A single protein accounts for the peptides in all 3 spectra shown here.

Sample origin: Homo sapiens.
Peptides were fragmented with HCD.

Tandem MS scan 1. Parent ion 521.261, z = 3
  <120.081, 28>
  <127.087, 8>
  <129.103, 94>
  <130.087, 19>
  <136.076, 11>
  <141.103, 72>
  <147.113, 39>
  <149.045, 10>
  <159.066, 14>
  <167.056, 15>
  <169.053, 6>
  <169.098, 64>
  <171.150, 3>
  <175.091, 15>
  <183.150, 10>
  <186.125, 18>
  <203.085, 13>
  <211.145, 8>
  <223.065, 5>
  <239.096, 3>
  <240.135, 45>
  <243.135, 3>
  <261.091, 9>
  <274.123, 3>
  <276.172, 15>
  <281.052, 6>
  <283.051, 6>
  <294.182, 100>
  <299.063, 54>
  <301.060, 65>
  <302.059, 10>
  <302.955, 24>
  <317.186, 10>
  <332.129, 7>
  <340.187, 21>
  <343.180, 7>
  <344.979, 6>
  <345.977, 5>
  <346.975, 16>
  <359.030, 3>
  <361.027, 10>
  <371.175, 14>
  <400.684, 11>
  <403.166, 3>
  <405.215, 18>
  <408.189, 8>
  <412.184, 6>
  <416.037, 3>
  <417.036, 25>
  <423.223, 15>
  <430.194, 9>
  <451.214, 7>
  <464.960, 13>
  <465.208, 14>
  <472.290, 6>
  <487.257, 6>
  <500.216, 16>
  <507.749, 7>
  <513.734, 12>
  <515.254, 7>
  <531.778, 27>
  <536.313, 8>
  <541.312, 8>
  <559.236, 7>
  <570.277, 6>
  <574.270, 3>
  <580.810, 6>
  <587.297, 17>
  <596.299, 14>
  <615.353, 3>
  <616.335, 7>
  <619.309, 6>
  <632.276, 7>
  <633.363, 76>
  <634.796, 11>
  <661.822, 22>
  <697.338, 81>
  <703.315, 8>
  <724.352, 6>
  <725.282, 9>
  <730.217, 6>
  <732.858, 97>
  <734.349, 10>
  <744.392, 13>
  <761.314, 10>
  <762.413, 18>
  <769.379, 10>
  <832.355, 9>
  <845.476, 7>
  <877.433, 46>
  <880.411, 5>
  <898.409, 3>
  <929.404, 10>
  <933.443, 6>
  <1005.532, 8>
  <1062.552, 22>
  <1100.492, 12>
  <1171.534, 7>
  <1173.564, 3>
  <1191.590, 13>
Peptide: PAAMEGKDEPLEFK
Match confidence: 99%
Annotated peaks: {"imm(F)": 120.08, "y1-H2O": 129.10, "y1-NH3": 130.09, "a2": 141.10, "y1": 147.11, "b2": 169.10, "internal-AM-CO": 175.09, "internal-PL-CO": 183.15, "internal-GK": 186.13, "internal-AM": 203.09, "internal-PL": 211.15, "b3": 240.14, "internal-LE": 243.14, "internal-ME": 261.09, "internal-AAM": 274.12, "y2-H2O": 276.17, "y2": 294.18, "y5^2": 317.19, "internal-AME": 332.13, "internal-EPL": 340.19, "a4": 343.18, "b4": 371.18, "b8^2": 400.68, "internal-AAME": 403.17, "y3-H2O": 405.22, "y3": 423.22, "internal-EGKD": 430.19, "b9^2": 465.21, "internal-PLEF": 487.26, "b5": 500.22, "b10^2": 513.73, "prec-H2O^3": 515.25, "y9^2": 531.78, "y4": 536.31, "b11^2": 570.28, "y10-H2O^2": 587.30, "y10^2": 596.30, "y5-H2O": 615.35, "y5-NH3": 616.34, "y5": 633.36, "b12^2": 634.80, "y11^2": 661.82, "y12^2": 697.34, "y13-NH3^2": 724.35, "y13^2": 732.86, "y6-H2O": 744.39, "y6": 762.41, "y7": 877.43, "b9": 929.40, "y8": 1005.53, "y9": 1062.55, "y10": 1191.59}

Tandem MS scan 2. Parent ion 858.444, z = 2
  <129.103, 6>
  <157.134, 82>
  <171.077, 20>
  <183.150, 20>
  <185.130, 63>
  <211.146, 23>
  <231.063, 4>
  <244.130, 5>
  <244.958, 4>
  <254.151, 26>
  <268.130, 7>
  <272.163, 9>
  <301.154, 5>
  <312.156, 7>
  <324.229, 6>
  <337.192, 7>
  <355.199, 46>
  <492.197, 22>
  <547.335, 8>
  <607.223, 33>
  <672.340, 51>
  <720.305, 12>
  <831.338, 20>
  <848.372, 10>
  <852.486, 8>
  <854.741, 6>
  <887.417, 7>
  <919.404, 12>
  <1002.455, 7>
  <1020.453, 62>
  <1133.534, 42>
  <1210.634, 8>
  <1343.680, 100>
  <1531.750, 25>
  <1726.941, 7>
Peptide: AISTPIITAQLDKDDD
Match confidence: 99%
Annotated peaks: {"a2": 157.13, "internal-PI-CO": 183.15, "b2": 185.13, "internal-PI": 211.15, "y2-H2O": 231.06, "internal-DK": 244.13, "b3-H2O": 254.15, "b3": 272.16, "internal-TAQ": 301.15, "internal-PII": 324.23, "b4-H2O": 355.20, "y4": 492.20, "y5": 607.22, "y12^2": 672.34, "y6": 720.31, "y7-NH3": 831.34, "y7": 848.37, "y8": 919.40, "y9-H2O": 1002.46, "y9": 1020.45, "y10": 1133.53, "y12": 1343.68, "y14": 1531.75}

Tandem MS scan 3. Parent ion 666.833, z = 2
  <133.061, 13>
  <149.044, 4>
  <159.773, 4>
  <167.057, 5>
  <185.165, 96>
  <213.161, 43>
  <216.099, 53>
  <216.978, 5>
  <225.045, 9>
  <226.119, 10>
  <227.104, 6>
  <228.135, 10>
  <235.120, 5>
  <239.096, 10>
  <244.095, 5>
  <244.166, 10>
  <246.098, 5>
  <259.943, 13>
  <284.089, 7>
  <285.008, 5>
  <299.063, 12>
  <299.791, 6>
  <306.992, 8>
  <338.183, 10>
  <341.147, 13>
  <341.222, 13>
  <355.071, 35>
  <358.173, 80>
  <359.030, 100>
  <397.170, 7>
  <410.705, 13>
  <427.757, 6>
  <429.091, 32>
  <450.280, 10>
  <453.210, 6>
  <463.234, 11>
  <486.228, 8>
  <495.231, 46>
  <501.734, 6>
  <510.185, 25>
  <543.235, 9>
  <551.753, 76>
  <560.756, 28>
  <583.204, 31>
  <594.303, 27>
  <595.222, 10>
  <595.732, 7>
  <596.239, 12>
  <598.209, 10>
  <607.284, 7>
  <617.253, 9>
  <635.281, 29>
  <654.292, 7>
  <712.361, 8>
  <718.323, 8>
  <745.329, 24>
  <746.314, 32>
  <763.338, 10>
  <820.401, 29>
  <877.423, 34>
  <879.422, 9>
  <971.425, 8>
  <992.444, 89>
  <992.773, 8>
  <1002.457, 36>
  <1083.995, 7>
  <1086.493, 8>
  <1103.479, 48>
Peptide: LVQN[Deamidated]GPEVHPGAN
Match confidence: 99%
Annotated peaks: {"y1": 133.06, "a2": 185.17, "b2": 213.16, "internal-PGA": 226.12, "internal-PE": 227.10, "internal-VQ": 228.14, "internal-HP": 235.12, "y3-NH3": 244.10, "y4-NH3": 341.15, "b3": 341.22, "y4": 358.17, "y8^2": 410.71, "internal-PEVH": 463.23, "y5": 495.23, "y11-H2O^2": 551.75, "y11^2": 560.76, "y6": 594.30, "y8": 820.40, "y9": 877.42, "y10": 992.44, "y11-NH3": 1103.48}

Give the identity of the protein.
DNA-directed RNA polymerase III subunit RPC1 (POLR3A, O14802).

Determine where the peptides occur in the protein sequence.
LVQNGPEVHPGAN (407-419), PAAMEGKDEPLEFK (909-922), AISTPIITAQLDKDDD (1079-1094).

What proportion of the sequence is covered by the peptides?
Residue count: 43 covered of 1390 total (3%).